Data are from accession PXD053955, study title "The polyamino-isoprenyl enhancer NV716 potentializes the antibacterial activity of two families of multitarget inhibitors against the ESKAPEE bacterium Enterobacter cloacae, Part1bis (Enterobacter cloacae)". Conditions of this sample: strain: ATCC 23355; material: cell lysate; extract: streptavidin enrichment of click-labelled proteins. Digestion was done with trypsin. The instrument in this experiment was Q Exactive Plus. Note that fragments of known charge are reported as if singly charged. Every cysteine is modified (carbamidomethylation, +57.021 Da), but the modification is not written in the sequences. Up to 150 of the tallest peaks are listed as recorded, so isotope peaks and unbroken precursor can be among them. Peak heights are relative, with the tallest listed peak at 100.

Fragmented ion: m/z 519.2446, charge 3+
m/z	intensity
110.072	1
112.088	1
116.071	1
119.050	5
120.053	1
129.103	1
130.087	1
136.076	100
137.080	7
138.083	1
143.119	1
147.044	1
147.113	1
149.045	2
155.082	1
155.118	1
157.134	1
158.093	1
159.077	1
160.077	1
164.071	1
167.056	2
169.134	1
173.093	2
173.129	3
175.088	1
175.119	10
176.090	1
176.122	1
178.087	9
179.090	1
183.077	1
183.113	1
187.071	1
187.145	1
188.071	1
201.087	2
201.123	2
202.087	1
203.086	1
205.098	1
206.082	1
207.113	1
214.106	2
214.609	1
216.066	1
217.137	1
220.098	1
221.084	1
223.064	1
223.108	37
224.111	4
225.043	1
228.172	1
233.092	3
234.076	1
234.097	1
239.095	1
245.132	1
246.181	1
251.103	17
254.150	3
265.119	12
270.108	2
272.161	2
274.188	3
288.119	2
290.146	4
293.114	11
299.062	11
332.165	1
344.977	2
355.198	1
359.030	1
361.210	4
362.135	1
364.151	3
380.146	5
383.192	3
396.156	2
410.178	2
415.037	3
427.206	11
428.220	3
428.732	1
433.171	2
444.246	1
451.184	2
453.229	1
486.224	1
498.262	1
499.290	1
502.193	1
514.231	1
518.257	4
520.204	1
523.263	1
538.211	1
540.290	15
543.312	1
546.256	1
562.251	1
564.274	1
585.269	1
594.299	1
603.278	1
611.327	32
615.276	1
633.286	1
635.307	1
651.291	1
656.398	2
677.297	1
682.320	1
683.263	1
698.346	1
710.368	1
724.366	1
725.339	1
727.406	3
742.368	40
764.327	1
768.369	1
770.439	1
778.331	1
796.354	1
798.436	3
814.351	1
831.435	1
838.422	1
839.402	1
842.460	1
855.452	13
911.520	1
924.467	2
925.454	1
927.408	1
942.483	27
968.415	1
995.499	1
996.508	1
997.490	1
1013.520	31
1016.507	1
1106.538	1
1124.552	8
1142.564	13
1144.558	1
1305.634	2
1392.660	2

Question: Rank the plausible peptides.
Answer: YSYEASLMALHDR
Confidence in the match: 99%
Alternatives: none close

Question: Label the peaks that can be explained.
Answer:
imm(H)	110.072
imm(R-NH3)	112.088
imm(Y)	136.076
imm(Y) M+1	137.080
imm(Y) M+2	138.083
y1-NH3+	158.093
int. AS	159.077
int. EA-CO	173.093
int. SL-CO	173.129
y1+	175.119
y1+ M+1	176.122
int. EA-H2O	183.077
int. SL-H2O	183.113
int. EA	201.087
int. SL	201.123
int. MA	203.086
y3++	214.106
y3++ M+1	214.609
int. LM-CO	217.137
a2+	223.108
a2+ M+1	224.111
b2-H2O+	233.092
b2-H2O+ M+1	234.097
int. LM	245.132
b2+	251.103
int. ASL-H2O	254.150
int. YE-CO	265.119
int. EAS-H2O	270.108
int. ASL	272.161
int. EAS	288.119
y2+	290.146
int. YE	293.114
int. SLM	332.165
int. SYE-H2O	362.135
int. YEA	364.151
int. SYE	380.146
b3-H2O+	396.156
y3-NH3+	410.178
y3+	427.206
int. SYEA	451.184
int. MALH	453.229
y9-H2O++	498.262
y4-NH3+	523.263
y4+	540.290
y5-NH3+	594.299
y5+	611.327
b6-H2O+	683.263
y6-NH3+	725.339
y6+	742.368
b7-H2O+	796.354
y7-NH3+	838.422
y7+	855.452
y8-H2O+	924.467
y8-NH3+	925.454
y8+	942.483
y9+	1013.520
y10-H2O+	1124.552
y10+	1142.564
y11+	1305.634
y12+	1392.660

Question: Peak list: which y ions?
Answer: y1, y2, y3, y4, y5, y6, y7, y8, y9, y10, y11 and y12.

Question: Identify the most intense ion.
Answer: The signal at m/z 136.076 corresponds to imm(Y), namely the immonium ion of tyrosine.

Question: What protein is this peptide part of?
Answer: Formate acetyltransferase (pflB, A0A4Q2E9X4), residues 509 to 521; the same sequence is also encoded elsewhere (other genes: 5).

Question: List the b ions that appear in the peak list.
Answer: b2.